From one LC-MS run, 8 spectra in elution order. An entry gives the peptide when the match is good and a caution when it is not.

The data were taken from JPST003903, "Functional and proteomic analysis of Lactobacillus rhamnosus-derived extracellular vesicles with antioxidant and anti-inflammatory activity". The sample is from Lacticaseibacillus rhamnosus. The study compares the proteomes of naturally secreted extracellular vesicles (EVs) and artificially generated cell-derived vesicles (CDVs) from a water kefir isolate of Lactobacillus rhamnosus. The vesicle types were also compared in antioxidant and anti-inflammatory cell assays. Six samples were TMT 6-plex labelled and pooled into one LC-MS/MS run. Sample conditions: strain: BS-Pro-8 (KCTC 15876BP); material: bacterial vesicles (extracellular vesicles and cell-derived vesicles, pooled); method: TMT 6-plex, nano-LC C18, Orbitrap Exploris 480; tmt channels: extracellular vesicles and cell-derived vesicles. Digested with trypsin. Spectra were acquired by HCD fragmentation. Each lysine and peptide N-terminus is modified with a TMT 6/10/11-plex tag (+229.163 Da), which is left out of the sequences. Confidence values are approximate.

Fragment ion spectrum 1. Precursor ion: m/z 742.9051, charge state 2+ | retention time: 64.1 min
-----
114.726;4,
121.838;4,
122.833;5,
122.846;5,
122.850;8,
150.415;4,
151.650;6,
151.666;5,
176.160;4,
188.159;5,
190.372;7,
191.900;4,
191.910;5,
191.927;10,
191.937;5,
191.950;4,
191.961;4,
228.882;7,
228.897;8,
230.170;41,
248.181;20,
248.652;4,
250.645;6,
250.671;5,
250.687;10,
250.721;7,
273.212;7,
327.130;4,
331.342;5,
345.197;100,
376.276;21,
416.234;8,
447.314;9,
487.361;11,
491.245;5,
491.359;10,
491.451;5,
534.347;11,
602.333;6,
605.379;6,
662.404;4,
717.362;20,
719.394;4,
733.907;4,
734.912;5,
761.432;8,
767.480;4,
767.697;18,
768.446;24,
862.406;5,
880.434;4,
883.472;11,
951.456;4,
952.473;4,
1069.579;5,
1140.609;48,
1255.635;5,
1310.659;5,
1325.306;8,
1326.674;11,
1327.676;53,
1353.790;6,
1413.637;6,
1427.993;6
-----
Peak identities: whole tag 230.170; b1 345.197; y1 376.276; b2 416.234; y2 447.314; y3 534.347; b4 602.333; y4 605.379; b5 717.362; y5 768.446; b6-H2O 862.406; y6 883.472; b7 951.456; y8 1069.579; y9 1140.609
Interpretation: N(deam)ASVDYASAK (prob. 0.99)

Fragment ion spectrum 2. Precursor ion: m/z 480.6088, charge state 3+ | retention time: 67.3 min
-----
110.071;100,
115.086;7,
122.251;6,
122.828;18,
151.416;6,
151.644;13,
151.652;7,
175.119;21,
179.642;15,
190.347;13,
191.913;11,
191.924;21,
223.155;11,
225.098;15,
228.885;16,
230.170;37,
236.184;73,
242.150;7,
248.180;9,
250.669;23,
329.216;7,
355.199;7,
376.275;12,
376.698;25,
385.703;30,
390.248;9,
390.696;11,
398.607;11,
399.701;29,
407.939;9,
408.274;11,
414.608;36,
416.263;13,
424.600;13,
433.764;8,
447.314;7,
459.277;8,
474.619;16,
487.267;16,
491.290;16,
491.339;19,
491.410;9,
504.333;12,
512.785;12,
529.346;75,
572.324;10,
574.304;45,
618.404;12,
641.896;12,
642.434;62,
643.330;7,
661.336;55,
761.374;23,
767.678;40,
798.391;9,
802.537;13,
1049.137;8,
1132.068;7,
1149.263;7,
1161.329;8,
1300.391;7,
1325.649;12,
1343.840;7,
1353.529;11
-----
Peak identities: immonium H 110.071; y1 175.119; whole tag 230.170; y6(2+) 390.248; b5-H2O(2+) 390.696; b5(2+) 399.701; y3 416.263; y7(2+) 433.764; b2 459.277; b7(2+) 512.785; y4 529.346; b3 574.304; y5 642.434; b4-H2O 643.330; b4 661.336; b5 798.391
Interpretation: TQN(deam)SHILQLR (prob. 0.98)

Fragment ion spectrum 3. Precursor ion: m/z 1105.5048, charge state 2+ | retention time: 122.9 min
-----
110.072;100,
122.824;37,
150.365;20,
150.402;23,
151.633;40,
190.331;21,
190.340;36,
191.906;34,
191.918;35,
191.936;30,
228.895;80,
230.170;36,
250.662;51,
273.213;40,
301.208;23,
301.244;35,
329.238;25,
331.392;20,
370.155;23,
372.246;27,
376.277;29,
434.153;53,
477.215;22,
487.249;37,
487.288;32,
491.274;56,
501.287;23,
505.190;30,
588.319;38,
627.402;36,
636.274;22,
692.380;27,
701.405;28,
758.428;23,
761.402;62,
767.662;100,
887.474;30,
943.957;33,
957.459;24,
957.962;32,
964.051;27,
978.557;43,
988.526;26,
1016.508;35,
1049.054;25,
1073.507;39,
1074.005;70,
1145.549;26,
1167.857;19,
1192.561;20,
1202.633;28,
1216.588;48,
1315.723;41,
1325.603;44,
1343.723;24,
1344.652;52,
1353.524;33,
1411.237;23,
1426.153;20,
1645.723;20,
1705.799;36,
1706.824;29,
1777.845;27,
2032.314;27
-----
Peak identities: immonium H 110.072; whole tag 230.170; a1 273.213; b1 301.208; y3-CH4SO 370.155; b2 372.246; y3 434.153; b3 501.287; y4 505.190; b4 588.319; b5 701.405; b6 758.428; b7 887.474; b16(2+) 957.459; b16(2+)+i 957.962; b8 1016.508; precursor-CH4SO(2+) 1073.507; precursor-CH4SO(2+)+i 1074.005; b9 1145.549; b10 1216.588; b11 1344.652; y15-CH4SO 1645.723; b14 1705.799
Interpretation: AAESLGEEEAQVFDAHM(ox)M (prob. 0.95)

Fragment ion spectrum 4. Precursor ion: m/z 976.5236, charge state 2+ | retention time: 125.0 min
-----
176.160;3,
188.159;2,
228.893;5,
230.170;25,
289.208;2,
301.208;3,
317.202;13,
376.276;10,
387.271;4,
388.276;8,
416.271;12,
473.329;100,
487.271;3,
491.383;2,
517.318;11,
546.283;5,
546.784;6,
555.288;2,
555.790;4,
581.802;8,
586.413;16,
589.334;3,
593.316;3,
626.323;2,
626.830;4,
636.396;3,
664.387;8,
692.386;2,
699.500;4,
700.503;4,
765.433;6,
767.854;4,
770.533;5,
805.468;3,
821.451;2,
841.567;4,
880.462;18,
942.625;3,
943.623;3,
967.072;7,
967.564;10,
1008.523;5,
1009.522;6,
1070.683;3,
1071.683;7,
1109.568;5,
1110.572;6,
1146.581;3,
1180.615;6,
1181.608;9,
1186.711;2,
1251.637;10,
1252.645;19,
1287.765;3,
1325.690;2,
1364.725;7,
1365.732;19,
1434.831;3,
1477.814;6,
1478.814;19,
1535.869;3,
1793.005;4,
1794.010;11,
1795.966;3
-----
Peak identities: whole tag 230.170; b1 301.208; y3 387.271; y5 589.334; b3 593.316; a4 664.387; b4 692.386; b5 805.468; y10 1146.581
Interpretation: AYEVLSQNIDSDVLR selected as M+1 (prob. 0.65); else anything else (prob. 0.35)

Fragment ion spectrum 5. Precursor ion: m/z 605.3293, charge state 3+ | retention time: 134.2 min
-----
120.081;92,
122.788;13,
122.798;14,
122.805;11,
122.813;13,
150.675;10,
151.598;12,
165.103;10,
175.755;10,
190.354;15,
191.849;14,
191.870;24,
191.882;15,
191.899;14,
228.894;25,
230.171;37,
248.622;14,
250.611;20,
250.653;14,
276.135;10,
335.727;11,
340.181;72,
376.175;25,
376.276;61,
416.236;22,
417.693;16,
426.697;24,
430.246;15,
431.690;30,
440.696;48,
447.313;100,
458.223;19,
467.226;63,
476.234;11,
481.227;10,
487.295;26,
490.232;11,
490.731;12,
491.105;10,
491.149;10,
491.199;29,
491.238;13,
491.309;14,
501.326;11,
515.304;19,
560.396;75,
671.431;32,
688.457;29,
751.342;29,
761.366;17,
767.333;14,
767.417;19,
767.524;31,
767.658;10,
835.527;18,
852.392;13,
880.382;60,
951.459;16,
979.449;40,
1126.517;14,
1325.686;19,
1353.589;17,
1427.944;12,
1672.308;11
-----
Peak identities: immonium F 120.081; whole tag 230.171; y1 376.276; b2 416.236; y2 447.313; b3 515.304; y3 560.396; y4-NH3 671.431; y4 688.457; b5 751.342; y5 835.527; a6 852.392; b6 880.382; a7 951.459; b7 979.449; b8 1126.517
Interpretation: ADVPDEVFQLAK and an aluminium ion in place of three protons (+23.958 Da), position not fixed by the fragments (prob. 0.90)

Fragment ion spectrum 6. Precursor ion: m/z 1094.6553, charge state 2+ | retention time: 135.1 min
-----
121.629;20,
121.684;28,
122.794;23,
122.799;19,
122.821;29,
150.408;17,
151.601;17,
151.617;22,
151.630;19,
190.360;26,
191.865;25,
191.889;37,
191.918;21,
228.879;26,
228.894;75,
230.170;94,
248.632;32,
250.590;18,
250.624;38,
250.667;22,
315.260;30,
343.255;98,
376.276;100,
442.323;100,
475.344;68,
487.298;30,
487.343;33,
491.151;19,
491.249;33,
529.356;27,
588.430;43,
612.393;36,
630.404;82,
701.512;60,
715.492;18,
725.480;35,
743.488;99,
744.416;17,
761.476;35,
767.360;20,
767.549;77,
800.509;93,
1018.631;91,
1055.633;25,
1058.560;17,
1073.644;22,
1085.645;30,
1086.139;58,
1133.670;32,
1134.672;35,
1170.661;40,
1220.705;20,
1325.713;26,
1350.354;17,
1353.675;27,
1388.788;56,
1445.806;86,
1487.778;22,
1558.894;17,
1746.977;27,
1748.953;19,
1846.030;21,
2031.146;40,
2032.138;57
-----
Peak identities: whole tag 230.170; a1 315.260; b1 343.255; y1 376.276; b2 442.323; y2 475.344; b3 529.356; y3 588.430; b4-H2O 612.393; b4 630.404; y4 701.512; a5 715.492; b5-H2O 725.480; b5 743.488; b6 800.509; y7 1018.631; b9 1055.633; precursor-H2O(2+) 1085.645; precursor-NH3(2+) 1086.139; y8 1133.670; y8+i 1134.672; b10 1170.661; y9 1220.705; y11 1388.788; y12 1445.806; b13 1487.778; y13 1558.894; y15 1746.977; y16 1846.030
Interpretation: IVSTLGPASN(deam)TTDIIVK (prob. 0.90)

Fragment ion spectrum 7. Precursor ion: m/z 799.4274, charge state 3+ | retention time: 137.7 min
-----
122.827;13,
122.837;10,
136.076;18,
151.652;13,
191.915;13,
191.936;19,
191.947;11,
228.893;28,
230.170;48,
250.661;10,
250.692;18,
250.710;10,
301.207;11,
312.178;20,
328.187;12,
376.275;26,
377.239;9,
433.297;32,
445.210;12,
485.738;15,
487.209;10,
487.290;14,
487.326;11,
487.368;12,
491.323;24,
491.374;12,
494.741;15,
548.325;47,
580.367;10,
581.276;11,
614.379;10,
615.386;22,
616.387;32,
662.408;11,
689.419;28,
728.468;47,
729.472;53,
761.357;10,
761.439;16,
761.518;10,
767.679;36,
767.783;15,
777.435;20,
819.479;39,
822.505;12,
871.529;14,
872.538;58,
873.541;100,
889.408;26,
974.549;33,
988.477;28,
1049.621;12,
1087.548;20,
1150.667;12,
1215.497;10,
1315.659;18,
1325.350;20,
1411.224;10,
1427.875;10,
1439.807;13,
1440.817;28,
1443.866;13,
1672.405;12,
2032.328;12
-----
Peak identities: immonium Y 136.076; whole tag 230.170; b1 301.207; internal VID 328.187; y1 376.275; y2 433.297; y3 548.325; y6 819.479; b7 889.408; b8 988.477; b9 1087.548; b11 1315.659
Interpretation: AAEN(deam)GDTVVIDYVGTIDGK (prob. 0.90)

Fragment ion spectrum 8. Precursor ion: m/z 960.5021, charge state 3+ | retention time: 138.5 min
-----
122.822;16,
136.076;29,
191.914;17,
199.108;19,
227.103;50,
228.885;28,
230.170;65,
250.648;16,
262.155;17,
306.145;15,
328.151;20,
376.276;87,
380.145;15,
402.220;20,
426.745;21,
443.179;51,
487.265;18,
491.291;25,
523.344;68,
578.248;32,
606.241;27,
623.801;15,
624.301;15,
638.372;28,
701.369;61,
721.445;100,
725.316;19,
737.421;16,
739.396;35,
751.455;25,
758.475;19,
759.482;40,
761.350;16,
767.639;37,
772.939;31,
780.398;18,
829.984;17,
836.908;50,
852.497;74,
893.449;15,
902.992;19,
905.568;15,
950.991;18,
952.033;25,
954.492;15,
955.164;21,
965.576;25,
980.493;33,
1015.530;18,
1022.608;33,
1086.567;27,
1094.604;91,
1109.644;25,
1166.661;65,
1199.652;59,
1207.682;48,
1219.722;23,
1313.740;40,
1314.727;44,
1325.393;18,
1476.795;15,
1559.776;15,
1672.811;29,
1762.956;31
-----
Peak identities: whole tag 230.170; y1 376.276; y8(2+) 623.801; y8(2+)+i 624.301; b5 739.396; y12(2+) 836.908; y13(2+) 893.449; precursor-H2O(3+) 954.492; y6 980.493; b8 1094.604; b9 1207.682; y12 1672.811
Interpretation: N(-nh3)GIQNILEIPLTDHEEESMQK (prob. 0.15); else NGIQN(-nh3)ILEIPLTDHEEESMQK (prob. 0.15); else NGIQ(-nh3)NILEIPLTDHEEESMQK (prob. 0.10); else anything else (prob. 0.60)